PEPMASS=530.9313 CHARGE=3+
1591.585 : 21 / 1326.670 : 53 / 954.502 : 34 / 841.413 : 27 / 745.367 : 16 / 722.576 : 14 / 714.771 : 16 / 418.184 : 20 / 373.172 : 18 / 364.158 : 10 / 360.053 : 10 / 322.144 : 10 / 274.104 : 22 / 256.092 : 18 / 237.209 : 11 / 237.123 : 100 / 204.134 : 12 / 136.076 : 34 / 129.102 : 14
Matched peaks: y7 at 841.413 | y8 +I at 954.502 | y12 at 1326.670 | y13++ +Y at 745.367 | b3 +TYG at 322.144 | y1-H2O at 129.102 | a2 at 237.123 | int GSE-H2O at 256.092 | int GSE at 274.104 | int GSEV at 373.172 | immonium Y at 136.076
Peptide candidates:
  TYGSEVILNHENSK - 90%
PTMs: none; Precursor mass error: +2.2 ppm; Matched intensity: 75%

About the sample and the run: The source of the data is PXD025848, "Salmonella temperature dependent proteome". The sample material stems from Salmonella enterica subsp. enterica serovar Typhimurium str. 14028S. The study examines how Salmonella Typhimurium adapts its proteome to growth outside the host, combining nutrient-rich (LB) or minimal (PCN) medium with growth temperatures from 8 °C to 37 °C. Whole-cell lysates of wild-type cultures at late-log phase were analysed by label-free quantification, with three biological replicates per condition. Each lower temperature was compared with 37 °C in the same medium. Sample details: strain: 14028s (NCTC 12023); genotype: wild type; material: whole cell lysate; treatment: growth temperature 20 °C; medium: LB medium. The protease used was trypsin. Mass spectrometer: Q Exactive.